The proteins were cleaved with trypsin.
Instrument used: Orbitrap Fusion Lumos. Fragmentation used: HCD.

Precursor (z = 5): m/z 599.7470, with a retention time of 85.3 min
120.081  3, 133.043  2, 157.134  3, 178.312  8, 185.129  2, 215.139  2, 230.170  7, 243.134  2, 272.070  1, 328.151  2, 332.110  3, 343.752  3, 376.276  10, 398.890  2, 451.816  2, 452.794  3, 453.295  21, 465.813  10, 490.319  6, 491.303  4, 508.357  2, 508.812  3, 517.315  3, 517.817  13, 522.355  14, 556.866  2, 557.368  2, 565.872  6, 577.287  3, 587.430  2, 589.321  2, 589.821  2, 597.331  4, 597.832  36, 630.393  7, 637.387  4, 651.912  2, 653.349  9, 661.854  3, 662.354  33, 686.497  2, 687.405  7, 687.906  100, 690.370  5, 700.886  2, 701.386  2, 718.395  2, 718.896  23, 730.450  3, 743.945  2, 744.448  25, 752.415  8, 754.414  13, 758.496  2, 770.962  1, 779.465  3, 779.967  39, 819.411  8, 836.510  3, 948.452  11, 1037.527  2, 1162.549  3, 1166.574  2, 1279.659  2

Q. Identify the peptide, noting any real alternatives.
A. (+229.16)-K(+229.16)VPFISEDIALEC(+57.02)EGK(+229.16)DK(+229.16) (99%)

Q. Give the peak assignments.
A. 120.08 F immonium, 133.04 C(cam) immonium, 157.13 IA-CO internal, 185.13 IA internal, 215.14 LE-CO internal, 230.17 intact tag, 243.13 LE internal, 332.11 SED internal, 343.75 b_2^2, 376.28 y_1, 398.89 y_6^3, 453.30 y_4^2, 465.81 b_4^2, 491.30 y_2, 508.81 y_5-H2O^2, 517.82 y_5^2, 522.36 b_5^2, 556.87 b_6-H2O^2, 557.37 b_6-H2O^2 iso1, 565.87 b_6^2, 587.43 b_1, 589.32 y_6-NH3^2, 589.82 y_6-NH3^2 iso1, 597.83 y_6^2, 630.39 b_7^2, 653.35 y_7-H2O^2, 662.35 y_7^2, 686.50 b_2, 687.91 b_8^2, 718.90 y_8^2, 744.45 b_9^2, 754.41 y_9^2, 770.96 b_10-H2O^2, 779.97 b_10^2, 836.51 b_11^2

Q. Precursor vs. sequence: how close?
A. The deviation from the calculated m/z of 599.7457 is +2.2 ppm.